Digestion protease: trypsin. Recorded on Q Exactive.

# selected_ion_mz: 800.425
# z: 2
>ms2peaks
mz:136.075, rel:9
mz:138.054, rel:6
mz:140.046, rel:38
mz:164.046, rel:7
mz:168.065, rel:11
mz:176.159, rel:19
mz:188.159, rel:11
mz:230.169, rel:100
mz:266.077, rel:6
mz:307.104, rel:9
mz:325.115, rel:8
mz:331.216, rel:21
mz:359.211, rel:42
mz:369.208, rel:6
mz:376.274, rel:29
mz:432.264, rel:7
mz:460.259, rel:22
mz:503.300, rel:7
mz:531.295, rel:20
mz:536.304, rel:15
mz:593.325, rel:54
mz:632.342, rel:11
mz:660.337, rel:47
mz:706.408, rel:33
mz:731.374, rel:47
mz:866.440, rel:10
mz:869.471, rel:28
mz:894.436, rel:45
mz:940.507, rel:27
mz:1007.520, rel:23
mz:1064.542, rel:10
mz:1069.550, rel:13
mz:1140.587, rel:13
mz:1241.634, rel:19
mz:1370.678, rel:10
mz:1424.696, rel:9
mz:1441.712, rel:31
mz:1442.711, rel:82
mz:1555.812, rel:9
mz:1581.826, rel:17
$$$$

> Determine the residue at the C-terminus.
It is lysine (K).

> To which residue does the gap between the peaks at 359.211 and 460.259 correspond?
The interval measures 101.048 and matches threonine (T), residue mass 101.048.

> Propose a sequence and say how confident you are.
#1 (+229.16)-ETAEAYLGC(+57.02)K(+229.16) | 0.99

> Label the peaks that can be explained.
136.08 imm. Y, 230.17 cleaved tag, 331.22 a1, 359.21 b1, 376.27 y1, 432.26 a2, 460.26 b2, 503.30 a3, 531.30 b3, 536.30 y2, 593.33 y3, 632.34 a4, 660.34 b4, 706.41 y4, 731.37 b5, 866.44 a6, 869.47 y5, 894.44 b6, 940.51 y6, 1007.52 b7, 1064.54 b8, 1069.55 y7, 1140.59 y8, 1241.63 y9

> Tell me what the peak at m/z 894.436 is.
mz=894.436; ion=b6; description=the first 6 residues (ETAEAY), charge 1+

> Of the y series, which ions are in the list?
y1, y2, y3, y4, y5, y6, y7, y8 and y9.

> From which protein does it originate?
Heat shock protein 70 (NEMVEDRAFT_v1g195315, A7T144), residues 129 to 138.